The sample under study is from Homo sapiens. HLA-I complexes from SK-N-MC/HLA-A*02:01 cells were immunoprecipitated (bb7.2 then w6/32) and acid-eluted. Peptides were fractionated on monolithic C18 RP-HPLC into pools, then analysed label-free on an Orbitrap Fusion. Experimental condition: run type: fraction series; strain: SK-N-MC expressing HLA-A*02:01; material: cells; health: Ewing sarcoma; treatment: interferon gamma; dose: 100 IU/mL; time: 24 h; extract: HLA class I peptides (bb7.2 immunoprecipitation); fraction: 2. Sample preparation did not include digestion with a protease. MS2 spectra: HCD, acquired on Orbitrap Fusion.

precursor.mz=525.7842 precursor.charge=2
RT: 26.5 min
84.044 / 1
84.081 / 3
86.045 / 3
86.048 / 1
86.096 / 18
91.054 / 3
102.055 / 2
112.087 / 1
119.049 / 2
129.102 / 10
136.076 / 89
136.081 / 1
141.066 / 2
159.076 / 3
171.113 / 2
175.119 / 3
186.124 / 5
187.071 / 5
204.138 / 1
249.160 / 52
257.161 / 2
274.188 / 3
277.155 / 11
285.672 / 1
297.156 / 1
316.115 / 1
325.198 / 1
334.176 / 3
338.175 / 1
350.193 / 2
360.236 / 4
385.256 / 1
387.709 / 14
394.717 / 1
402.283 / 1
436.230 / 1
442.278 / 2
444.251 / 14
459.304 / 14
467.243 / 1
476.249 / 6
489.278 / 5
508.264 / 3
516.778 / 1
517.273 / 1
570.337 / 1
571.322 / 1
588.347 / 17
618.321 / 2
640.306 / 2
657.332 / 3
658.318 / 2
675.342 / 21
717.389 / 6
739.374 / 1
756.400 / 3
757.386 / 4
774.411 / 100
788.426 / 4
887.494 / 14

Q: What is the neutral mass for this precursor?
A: Taking the proton mass 1.00728 off the m/z and then multiplying by 2 gives 1049.554 Da.

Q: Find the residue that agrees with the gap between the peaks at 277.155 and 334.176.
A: Gap of 57.021 observed, consistent with residue mass 57.021 for glycine (G).

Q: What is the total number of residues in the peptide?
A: 9 residues.

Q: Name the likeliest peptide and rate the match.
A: YLGEEGKRV - very strong, 99%

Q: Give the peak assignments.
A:
- y7, 774.41
- imm. Y, 136.08
- a2, 249.16
- imm. L/I, 86.10
- y5, 588.35
- y7(2+), 387.71
- y4, 459.30
- y8, 887.49
- y8(2+), 444.25
- b2, 277.16
- y6, 717.39
- internal GE, 187.07
- internal GK, 186.12
- y7-17, 757.39
- y2, 274.19
- imm. K-17, 84.08
- y7-18, 756.40
- b3, 334.18
- internal GE-28, 159.08
- y4-17, 442.28
- imm. E, 102.06
- y2-17, 257.16
- internal LG, 171.11
- y6-18(2+), 350.19
- y5-17, 571.32
- prec-17(2+), 517.27
- b8(2+), 467.24
- prec-18(2+), 516.78
- y5-18, 570.34
- y3-17, 385.26
- y5-18(2+), 285.67
- y3, 402.28
- imm. R-17, 112.09
- internal GEE, 316.12
- imm. E-18, 84.04

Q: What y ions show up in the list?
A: y2, y3, y4, y5, y6, y7 and y8.